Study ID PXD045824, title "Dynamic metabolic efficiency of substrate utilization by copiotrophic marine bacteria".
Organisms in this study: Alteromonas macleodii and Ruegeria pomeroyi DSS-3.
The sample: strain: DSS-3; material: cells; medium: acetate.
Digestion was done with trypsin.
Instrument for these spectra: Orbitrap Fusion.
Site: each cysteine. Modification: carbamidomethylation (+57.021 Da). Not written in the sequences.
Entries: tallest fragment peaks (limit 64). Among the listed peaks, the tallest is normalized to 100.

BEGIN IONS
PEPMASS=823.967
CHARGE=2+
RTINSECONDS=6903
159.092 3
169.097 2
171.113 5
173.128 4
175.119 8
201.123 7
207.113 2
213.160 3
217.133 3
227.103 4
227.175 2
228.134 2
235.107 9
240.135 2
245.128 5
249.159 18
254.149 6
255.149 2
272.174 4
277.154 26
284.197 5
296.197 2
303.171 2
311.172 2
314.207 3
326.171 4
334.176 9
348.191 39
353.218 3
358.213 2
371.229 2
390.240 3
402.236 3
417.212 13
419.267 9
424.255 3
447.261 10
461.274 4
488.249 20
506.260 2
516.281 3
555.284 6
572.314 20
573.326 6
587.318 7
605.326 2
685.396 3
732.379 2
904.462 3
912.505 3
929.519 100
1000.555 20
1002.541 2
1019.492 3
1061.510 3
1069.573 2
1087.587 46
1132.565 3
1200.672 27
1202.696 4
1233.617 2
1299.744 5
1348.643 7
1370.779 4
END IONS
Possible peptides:
* LYAVLSAPFIPAASAR | 99%
Theoretical neutral mass: 1645.9192 Da | Bond coverage: 9 of 15 | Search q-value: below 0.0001 | Source protein: Methionine--tRNA ligase (metG, Q5LTL1) | Taxon: Ruegeria pomeroyi | Measured neutral mass: 1645.919 Da | Order taken from the database: L1-Y2, P8-F9, P11-A15
Peak labels: 169.097 = int. AP | 171.113 = int. AV | 173.128 = int. LS-CO | 175.119 = y(1) | 201.123 = int. LS | 207.113 = int. YA-CO | 213.160 = int. VL | 217.133 = int. PF-CO | 235.107 = int. YA | 240.135 = int. PAA | 245.128 = int. PF | 249.159 = a(2) | 277.154 = b(2) | 284.197 = int. AVL | 334.176 = int. YAV | 348.191 = b(3) | 353.218 = int. IPAA | 358.213 = int. PFI | 371.229 = int. AVLS | 419.267 = a(4) | 447.261 = b(4) | 555.284 = y(6)-NH3 | 572.314 = y(6) | 685.396 = y(7) | 929.519 = y(9) | 1000.555 = y(10) | 1069.573 = y(11)-H2O | 1087.587 = y(11) | 1200.672 = y(12) | 1299.744 = y(13) | 1370.779 = y(14)